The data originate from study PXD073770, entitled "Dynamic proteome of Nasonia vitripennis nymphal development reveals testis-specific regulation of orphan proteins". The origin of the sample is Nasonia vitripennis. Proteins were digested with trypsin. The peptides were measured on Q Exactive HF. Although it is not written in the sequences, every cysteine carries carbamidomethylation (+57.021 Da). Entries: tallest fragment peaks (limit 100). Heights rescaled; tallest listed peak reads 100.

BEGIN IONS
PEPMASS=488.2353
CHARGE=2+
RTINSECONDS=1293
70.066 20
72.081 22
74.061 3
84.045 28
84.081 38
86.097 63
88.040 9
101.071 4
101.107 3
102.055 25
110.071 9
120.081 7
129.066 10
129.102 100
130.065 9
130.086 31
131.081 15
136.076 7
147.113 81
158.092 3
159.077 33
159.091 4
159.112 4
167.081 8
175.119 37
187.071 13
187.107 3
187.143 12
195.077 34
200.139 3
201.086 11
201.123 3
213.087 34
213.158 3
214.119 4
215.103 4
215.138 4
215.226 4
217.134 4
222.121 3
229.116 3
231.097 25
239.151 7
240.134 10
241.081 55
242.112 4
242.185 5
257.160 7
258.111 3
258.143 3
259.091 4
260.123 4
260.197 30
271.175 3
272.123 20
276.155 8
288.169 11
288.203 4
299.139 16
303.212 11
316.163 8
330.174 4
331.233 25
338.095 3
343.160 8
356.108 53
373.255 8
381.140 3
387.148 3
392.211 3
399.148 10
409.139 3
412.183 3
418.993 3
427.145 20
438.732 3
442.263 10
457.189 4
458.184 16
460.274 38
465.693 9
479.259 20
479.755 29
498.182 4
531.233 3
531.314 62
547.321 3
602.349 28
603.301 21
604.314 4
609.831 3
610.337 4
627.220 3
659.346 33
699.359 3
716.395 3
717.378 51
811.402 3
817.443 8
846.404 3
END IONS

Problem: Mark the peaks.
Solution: y1 +K (147.113) | y2 +I (260.197) | y3 +A (331.233) | y4 +E (460.274) | y5 +A (531.314) | y6 +A (602.349) | y7 +D (717.378) | b2 +EE (259.091) | y1-H2O (129.102) | y1-NH3 (130.086) | y2-H2O (242.185) | y4-H2O (442.263) | y5-H2O^2 (257.160) | y7-H2O (699.359) | b2-H2O (241.081) | b3-H2O (356.108) | b4-H2O (427.145) | b5-H2O (498.182) | b6-H2O (627.220) | a1 (102.055) | a2 (231.097) | DA-CO internal (159.077) | DA internal (187.071) | AE internal (201.086) | AAE internal (272.123) | AAEA internal (343.160) | EDAA internal (387.148) | immonium E-H2O (84.045) | immonium K-NH3 (84.081) | immonium L/I (86.097) | immonium D (88.040) | immonium K (101.107)

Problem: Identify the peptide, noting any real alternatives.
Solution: EEDAAEAIK, 99%

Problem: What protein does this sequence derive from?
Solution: RRM domain-containing protein (A0A7M7QR68), residues 58 to 66 (not unique: other genes encoding it, 19).

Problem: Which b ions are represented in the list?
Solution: b2.